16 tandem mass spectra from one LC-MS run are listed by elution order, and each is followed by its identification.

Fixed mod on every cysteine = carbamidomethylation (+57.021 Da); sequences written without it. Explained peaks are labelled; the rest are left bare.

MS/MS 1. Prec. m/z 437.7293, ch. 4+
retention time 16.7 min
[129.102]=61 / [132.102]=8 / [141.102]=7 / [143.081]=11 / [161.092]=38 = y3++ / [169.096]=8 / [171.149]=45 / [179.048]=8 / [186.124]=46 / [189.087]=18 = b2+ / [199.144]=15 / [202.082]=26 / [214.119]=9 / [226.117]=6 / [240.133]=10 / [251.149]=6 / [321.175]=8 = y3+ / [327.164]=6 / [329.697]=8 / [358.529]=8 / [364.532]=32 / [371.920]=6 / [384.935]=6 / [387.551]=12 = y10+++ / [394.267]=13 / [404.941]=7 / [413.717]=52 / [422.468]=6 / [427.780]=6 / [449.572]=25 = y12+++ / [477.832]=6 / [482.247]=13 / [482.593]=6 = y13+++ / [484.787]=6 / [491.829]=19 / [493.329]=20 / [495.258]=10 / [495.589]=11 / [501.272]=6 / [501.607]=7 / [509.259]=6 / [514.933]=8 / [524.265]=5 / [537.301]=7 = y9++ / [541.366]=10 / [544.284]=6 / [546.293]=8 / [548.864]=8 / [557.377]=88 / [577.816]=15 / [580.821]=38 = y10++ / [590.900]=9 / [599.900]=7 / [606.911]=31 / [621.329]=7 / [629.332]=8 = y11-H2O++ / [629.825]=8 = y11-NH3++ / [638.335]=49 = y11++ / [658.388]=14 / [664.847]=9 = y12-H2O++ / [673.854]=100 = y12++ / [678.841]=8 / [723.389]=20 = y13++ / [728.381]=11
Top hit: TSNVADSPRNKKEKSS
Estimated probability: 0.90
Molecular formula: C70H122N24O28
Precursor mass error: +1.2 ppm

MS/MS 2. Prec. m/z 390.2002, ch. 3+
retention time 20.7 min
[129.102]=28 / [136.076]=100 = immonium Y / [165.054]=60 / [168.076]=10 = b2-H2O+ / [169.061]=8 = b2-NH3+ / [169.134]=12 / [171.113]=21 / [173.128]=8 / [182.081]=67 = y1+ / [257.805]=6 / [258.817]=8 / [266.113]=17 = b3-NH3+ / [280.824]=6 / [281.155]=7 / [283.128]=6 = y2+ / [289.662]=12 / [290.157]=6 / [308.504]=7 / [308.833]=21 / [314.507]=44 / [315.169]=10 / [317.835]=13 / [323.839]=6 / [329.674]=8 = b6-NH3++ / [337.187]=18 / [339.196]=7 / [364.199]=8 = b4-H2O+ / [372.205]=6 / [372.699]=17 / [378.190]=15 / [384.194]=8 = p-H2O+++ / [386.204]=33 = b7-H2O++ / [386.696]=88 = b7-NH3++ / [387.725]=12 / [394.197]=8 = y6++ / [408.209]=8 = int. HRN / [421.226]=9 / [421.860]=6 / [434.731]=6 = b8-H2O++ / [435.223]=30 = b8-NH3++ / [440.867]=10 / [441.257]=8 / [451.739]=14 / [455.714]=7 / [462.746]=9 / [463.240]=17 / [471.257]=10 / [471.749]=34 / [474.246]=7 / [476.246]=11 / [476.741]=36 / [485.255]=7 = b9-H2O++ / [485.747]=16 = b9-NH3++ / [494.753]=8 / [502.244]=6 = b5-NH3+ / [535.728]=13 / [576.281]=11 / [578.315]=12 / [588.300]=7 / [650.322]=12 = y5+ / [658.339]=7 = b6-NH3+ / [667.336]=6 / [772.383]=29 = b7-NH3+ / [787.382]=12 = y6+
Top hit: QGPVHRNPTY
Estimated probability: 0.90
Molecular formula: C51H77N17O15
Precursor mass error: +0.2 ppm

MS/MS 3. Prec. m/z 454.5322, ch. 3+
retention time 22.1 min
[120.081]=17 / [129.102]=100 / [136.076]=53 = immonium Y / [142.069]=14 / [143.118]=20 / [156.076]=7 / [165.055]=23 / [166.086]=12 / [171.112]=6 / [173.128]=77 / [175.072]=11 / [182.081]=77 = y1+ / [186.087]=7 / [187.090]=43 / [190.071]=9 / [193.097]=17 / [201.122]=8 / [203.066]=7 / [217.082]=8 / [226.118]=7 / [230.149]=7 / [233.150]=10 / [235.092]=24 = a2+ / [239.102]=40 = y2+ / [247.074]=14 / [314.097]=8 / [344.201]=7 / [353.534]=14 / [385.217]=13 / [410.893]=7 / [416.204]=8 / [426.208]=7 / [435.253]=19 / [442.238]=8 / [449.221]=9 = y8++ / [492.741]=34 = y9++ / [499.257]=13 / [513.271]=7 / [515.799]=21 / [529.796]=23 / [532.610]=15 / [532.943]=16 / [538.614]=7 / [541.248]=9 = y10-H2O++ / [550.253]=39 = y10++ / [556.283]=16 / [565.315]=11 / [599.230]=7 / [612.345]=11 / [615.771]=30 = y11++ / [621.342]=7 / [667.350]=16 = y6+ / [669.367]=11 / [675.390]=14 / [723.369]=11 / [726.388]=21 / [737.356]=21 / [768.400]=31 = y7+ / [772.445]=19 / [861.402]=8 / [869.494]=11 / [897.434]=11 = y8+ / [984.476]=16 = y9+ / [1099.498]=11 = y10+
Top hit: MMDSETGRSKGY
Estimated probability: 0.99
Molecular formula: C54H88N16O21S2
Precursor mass error: -0.3 ppm

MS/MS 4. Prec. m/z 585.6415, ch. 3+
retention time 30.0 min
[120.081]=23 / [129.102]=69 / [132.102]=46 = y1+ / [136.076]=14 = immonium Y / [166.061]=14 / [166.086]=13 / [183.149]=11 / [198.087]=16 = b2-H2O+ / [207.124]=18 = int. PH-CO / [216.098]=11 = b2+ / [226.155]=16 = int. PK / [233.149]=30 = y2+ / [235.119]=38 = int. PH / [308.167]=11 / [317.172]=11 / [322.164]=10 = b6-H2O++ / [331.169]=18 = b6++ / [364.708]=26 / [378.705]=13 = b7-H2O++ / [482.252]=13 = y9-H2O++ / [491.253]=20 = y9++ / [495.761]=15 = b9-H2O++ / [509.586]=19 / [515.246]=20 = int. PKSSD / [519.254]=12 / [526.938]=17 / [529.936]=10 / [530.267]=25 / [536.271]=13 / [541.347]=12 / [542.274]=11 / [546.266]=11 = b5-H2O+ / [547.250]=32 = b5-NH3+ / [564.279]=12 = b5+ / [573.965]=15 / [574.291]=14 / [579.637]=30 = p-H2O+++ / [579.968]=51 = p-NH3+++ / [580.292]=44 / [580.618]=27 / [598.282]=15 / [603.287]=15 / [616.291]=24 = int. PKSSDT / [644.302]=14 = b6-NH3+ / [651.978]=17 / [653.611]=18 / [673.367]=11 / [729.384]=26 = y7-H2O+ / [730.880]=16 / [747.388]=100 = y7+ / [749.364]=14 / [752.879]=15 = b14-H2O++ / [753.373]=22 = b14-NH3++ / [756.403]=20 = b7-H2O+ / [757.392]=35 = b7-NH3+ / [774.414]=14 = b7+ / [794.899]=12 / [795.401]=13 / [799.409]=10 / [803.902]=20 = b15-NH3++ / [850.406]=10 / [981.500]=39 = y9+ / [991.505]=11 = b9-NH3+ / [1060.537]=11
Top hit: QSKGYPLPHPKSSDTL
Estimated probability: 0.90
Molecular formula: C78H123N21O25
Precursor mass error: +1.6 ppm

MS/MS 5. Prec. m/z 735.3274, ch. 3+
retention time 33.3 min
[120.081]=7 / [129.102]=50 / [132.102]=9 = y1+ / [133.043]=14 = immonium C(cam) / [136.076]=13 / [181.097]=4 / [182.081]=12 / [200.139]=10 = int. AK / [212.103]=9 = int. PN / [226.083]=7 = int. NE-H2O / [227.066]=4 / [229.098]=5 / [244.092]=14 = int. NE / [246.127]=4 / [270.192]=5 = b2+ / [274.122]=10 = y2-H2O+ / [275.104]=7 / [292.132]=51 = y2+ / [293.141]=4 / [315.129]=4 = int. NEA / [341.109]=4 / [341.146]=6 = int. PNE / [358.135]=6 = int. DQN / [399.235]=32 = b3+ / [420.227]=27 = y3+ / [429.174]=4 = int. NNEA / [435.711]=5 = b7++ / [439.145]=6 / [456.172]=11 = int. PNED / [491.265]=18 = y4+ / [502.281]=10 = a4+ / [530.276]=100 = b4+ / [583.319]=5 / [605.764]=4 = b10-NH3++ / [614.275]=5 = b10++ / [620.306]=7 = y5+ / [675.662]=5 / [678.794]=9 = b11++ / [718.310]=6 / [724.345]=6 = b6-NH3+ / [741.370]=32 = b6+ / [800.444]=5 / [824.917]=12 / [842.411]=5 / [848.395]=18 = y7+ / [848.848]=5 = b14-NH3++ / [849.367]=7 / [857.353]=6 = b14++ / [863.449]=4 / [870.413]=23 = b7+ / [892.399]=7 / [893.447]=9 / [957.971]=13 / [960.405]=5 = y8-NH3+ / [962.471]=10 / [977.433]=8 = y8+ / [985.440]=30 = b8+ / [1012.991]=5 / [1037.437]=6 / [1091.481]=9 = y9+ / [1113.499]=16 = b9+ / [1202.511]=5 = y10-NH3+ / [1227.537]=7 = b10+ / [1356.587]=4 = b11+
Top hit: RLEMPNEDQNENNEAKCL
Estimated probability: 0.99
Molecular formula: C87H142N28O35S2
Precursor mass error: -1.4 ppm

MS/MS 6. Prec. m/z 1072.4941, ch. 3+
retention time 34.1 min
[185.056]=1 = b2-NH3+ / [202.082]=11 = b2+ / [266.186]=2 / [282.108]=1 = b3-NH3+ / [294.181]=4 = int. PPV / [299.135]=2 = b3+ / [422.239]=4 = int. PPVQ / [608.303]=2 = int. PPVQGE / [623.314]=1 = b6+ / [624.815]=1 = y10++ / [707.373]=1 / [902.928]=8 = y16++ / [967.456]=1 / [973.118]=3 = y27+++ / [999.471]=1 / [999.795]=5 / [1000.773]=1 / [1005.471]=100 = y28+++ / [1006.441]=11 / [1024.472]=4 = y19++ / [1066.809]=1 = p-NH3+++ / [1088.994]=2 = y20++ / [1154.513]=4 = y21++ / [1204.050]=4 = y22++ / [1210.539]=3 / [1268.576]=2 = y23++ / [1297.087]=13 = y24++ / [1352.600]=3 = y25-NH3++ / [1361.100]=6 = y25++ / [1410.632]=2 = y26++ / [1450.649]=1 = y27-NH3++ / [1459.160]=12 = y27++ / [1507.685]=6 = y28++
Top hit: SNPPVQGEVMEGADNQGAGEQGRPVRQNMY
Estimated probability: 0.90
Molecular formula: C131H207N43O48S2
Precursor mass error: +2.6 ppm

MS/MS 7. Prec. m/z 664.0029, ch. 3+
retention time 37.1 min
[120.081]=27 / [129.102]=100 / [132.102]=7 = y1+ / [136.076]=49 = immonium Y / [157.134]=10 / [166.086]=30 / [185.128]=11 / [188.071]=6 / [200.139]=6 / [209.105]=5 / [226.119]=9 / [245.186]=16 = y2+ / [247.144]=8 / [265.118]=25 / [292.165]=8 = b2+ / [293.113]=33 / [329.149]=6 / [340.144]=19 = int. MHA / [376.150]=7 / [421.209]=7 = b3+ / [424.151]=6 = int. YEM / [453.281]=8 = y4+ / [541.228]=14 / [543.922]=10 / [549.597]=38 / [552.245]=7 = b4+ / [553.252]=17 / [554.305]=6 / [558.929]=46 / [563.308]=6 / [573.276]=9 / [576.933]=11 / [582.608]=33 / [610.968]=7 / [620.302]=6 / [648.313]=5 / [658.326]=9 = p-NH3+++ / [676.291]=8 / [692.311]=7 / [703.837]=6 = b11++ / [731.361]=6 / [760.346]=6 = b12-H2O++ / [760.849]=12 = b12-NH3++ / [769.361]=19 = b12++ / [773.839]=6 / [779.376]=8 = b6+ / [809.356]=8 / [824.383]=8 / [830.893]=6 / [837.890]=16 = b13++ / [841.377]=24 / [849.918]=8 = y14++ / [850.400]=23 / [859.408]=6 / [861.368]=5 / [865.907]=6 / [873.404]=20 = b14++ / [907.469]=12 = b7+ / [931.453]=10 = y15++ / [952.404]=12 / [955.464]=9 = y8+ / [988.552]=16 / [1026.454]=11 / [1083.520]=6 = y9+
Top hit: KYEMINKQNEQMHALL
Estimated probability: 0.99
Molecular formula: C86H140N24O26S2
Precursor mass error: +2.8 ppm

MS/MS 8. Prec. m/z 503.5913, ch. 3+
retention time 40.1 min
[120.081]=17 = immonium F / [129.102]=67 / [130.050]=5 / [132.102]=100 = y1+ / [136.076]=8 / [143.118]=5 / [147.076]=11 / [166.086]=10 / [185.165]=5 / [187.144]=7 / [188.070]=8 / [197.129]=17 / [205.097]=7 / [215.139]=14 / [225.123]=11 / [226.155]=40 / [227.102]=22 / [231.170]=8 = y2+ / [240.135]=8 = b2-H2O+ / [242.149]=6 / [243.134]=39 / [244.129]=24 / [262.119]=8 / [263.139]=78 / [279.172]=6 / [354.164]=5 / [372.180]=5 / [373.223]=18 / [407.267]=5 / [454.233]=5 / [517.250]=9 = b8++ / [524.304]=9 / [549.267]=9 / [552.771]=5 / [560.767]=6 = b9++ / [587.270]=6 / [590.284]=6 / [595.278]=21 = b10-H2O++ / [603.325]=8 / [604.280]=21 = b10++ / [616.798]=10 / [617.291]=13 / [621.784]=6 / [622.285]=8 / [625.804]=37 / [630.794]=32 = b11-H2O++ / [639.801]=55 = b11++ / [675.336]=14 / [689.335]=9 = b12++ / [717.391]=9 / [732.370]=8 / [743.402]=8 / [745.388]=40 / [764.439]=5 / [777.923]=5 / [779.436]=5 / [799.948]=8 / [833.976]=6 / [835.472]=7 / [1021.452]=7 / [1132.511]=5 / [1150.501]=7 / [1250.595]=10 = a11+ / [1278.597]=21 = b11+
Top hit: KEEFDRLDSSAVL
Estimated probability: 0.90
Molecular formula: C65H105N17O24
Precursor mass error: +0.2 ppm

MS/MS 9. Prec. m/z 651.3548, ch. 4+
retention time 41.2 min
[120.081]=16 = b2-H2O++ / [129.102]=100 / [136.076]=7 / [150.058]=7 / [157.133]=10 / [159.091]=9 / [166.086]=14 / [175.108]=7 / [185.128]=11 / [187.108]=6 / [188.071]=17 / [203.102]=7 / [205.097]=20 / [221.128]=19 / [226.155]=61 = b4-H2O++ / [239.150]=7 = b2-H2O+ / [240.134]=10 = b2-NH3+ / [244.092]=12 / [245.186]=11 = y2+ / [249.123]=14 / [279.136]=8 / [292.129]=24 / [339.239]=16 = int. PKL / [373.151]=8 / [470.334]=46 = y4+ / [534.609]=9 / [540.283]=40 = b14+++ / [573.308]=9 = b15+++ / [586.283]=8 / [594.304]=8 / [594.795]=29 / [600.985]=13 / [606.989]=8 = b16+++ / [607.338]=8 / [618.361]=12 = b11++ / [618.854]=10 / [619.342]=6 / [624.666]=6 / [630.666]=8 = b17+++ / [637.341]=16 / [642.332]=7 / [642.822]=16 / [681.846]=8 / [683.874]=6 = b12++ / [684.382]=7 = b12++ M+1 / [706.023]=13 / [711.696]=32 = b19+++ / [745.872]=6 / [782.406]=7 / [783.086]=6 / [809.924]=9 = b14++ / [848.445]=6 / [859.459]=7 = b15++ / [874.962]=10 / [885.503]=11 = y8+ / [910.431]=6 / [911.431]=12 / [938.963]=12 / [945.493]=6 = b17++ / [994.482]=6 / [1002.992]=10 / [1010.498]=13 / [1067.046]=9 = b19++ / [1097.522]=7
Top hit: KQLVARPDVVEMHDVTAQDPKLL
Estimated probability: 0.90
Molecular formula: C114H192N32O35S
Precursor mass error: -1.8 ppm

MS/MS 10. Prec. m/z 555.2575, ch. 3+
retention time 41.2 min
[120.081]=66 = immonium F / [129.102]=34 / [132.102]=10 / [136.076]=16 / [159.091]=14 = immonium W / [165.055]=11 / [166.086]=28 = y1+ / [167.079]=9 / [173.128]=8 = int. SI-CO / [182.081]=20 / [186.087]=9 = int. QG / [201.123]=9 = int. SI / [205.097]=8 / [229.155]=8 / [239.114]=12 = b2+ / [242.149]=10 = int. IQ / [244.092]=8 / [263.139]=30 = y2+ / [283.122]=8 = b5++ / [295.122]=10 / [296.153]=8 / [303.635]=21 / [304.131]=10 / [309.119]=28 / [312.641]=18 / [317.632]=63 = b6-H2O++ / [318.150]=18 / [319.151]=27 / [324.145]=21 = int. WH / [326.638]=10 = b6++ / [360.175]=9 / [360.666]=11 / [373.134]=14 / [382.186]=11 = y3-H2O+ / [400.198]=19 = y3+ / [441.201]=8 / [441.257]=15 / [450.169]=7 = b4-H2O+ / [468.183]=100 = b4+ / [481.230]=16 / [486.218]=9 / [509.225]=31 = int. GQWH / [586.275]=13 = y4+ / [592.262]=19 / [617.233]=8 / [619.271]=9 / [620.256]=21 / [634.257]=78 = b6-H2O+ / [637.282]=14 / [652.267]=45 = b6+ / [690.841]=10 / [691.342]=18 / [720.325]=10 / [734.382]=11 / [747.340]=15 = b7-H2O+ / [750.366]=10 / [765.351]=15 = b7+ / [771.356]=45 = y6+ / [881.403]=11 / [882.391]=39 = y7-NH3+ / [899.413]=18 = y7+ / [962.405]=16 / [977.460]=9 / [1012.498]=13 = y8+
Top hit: HTDNPSIQGQWHPF
Estimated probability: 0.99
Molecular formula: C75H102N22O22
Precursor mass error: -1.9 ppm

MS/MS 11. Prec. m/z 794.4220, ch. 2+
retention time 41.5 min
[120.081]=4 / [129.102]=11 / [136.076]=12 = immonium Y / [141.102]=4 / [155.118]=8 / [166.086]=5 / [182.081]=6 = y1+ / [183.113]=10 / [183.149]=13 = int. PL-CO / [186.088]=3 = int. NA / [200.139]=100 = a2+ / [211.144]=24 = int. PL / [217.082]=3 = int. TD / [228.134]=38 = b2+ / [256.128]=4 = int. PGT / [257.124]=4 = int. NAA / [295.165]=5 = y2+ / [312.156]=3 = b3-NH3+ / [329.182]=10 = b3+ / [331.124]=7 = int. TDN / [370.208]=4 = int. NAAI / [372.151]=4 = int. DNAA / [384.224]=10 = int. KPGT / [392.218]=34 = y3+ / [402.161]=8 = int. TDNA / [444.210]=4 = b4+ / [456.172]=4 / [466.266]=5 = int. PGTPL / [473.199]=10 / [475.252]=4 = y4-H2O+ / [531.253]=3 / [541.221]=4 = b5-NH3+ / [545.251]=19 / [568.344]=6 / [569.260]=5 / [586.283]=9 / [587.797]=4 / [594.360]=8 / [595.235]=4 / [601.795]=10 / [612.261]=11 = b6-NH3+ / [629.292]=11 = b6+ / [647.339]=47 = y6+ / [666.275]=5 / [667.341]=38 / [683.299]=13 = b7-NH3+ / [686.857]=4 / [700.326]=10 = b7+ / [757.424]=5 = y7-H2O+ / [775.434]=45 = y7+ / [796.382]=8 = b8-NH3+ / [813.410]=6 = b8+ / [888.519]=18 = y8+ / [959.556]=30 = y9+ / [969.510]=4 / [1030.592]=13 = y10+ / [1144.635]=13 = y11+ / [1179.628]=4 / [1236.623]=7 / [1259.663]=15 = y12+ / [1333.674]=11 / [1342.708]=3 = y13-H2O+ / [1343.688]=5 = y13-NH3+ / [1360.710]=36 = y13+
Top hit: NITDNAAIKPGTPLY
Estimated probability: 0.99
Molecular formula: C71H114N18O23
Precursor mass error: -0.6 ppm

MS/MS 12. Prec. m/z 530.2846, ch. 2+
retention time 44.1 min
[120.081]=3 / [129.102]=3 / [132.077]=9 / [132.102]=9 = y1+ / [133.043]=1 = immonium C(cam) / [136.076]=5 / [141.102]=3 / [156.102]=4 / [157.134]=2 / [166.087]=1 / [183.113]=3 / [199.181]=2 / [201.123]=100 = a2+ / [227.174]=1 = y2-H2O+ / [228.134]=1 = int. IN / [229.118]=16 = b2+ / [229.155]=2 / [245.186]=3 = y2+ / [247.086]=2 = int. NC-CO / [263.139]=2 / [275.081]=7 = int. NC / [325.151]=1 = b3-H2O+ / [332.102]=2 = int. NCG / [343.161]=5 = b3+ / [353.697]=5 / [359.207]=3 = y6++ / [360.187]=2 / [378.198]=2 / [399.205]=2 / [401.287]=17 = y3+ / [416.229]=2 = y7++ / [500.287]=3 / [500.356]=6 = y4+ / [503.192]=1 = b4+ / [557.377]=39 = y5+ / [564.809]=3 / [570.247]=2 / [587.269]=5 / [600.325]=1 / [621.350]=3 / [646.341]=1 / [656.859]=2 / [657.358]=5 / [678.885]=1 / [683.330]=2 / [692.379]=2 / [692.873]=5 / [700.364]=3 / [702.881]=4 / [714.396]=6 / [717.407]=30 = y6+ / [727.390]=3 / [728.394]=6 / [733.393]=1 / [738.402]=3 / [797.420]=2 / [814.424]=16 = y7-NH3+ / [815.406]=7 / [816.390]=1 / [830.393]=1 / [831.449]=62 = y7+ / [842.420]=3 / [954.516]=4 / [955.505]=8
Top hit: DINCGVRLL
Estimated probability: 0.99
Molecular formula: C44H78N14O14S
Precursor mass error: +0.4 ppm

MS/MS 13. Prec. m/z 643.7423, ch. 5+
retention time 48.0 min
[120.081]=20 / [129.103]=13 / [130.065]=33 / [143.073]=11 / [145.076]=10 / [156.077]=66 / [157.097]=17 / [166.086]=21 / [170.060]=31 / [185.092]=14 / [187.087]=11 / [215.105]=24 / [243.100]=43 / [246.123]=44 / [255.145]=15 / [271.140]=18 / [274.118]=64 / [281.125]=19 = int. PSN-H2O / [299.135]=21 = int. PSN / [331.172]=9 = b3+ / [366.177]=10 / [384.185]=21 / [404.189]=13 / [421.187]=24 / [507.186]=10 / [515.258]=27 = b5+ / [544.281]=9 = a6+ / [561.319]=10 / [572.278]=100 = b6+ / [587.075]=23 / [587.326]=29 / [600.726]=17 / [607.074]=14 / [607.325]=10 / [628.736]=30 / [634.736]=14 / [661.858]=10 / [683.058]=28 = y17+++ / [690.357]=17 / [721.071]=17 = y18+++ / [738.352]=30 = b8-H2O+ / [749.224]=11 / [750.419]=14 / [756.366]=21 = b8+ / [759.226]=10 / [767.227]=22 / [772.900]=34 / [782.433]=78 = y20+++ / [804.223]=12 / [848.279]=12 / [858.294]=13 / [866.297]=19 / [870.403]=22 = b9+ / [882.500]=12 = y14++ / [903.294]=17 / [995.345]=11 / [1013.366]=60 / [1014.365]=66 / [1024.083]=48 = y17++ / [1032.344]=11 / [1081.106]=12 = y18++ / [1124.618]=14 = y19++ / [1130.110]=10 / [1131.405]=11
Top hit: RSSPSGPSNPSNPSVEEKLEHLEKQVRLL
Estimated probability: 0.90
Molecular formula: C137H228N42O47
Precursor mass error: +0.3 ppm

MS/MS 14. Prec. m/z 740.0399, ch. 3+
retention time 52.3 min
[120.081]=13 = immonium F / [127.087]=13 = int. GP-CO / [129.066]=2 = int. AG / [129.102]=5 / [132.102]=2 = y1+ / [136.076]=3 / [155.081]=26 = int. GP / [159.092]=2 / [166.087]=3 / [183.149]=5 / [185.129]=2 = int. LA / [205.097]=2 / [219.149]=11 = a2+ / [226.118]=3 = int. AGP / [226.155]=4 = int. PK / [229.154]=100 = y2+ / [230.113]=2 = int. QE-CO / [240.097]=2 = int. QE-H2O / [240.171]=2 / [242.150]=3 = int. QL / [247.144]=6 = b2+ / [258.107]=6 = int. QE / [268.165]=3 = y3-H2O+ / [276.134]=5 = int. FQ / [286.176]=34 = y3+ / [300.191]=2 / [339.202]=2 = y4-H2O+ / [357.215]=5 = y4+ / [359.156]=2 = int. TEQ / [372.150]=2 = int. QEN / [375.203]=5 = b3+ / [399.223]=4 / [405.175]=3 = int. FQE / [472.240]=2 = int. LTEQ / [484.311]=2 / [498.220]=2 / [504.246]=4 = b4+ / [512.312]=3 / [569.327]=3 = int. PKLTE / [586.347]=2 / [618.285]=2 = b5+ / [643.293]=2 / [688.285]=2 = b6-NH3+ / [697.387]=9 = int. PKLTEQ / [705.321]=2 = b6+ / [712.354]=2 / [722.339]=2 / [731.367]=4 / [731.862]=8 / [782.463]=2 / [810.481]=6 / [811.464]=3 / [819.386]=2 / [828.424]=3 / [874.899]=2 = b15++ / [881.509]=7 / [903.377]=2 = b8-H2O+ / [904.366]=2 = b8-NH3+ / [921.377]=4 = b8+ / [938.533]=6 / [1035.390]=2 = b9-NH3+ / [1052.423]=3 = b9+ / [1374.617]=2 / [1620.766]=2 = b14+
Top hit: VFQENSSEMPKLTEQLAGPL
Estimated probability: 0.99
Molecular formula: C97H156N24O33S
Precursor mass error: -0.4 ppm

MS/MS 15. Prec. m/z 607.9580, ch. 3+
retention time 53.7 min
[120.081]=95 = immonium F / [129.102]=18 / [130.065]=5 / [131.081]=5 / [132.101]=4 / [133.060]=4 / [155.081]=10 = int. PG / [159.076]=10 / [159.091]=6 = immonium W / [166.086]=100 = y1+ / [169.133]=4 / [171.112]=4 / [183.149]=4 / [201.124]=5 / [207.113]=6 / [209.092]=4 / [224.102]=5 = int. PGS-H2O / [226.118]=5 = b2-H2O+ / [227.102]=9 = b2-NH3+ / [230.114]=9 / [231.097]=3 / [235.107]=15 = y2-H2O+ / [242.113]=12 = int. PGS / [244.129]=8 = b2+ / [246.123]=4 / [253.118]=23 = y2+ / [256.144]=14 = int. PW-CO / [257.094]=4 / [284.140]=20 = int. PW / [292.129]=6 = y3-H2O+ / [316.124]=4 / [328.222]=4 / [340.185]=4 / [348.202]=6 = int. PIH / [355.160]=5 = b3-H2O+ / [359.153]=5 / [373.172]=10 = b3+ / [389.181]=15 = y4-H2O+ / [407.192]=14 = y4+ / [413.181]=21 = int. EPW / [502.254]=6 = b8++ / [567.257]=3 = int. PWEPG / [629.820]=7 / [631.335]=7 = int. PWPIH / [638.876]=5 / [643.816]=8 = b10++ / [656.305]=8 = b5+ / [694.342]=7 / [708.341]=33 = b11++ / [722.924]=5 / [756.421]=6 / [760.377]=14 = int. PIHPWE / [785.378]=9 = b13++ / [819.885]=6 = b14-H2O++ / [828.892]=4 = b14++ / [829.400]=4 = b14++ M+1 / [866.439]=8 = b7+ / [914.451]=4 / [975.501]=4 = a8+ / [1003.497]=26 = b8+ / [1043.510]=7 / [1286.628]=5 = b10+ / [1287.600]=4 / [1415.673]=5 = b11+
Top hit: KDEPWPIHPWEPGSF
Estimated probability: 0.99
Molecular formula: C88H116N20O23
Precursor mass error: -0.0 ppm

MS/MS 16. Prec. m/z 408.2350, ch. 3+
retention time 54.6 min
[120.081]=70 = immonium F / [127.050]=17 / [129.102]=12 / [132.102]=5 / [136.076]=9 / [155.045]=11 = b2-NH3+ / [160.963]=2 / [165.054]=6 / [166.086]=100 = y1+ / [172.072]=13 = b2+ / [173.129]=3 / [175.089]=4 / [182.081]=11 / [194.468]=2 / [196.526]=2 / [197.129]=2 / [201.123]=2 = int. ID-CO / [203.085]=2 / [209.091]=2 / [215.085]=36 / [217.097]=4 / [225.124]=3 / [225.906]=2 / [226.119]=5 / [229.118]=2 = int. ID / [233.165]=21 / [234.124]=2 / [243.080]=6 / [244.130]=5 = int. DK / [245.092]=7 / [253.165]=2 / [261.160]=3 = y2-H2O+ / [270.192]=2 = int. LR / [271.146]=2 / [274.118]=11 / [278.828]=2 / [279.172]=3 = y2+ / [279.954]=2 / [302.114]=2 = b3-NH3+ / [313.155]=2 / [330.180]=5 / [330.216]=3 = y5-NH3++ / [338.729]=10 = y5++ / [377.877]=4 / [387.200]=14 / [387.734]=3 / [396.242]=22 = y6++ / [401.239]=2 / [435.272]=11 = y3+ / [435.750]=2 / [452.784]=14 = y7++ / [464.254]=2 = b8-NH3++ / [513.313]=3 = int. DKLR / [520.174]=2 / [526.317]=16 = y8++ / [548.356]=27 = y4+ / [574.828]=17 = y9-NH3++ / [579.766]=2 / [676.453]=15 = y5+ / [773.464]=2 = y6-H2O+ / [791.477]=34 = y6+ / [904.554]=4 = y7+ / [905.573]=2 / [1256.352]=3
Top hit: GNFIDKLRLF
Estimated probability: 0.99
Molecular formula: C58H91N15O14
Precursor mass error: -3.1 ppm

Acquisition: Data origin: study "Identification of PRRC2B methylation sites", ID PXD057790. The sample under study is from Homo sapiens. Anti-HA immunoprecipitation from HEK 293T cells; S-trap digestion with chymotrypsin, reduction and alkylation, Oasis HLB cleanup; nanoAcquity nanoLC on Q Exactive Plus, DDA Top10; Proteome Discoverer search for arginine methylation. Sample conditions: strain: HEK 293T; extract: chymotrypsin digest. Protein digestion was performed with chymotrypsin. MS2 fragmentation method: HCD.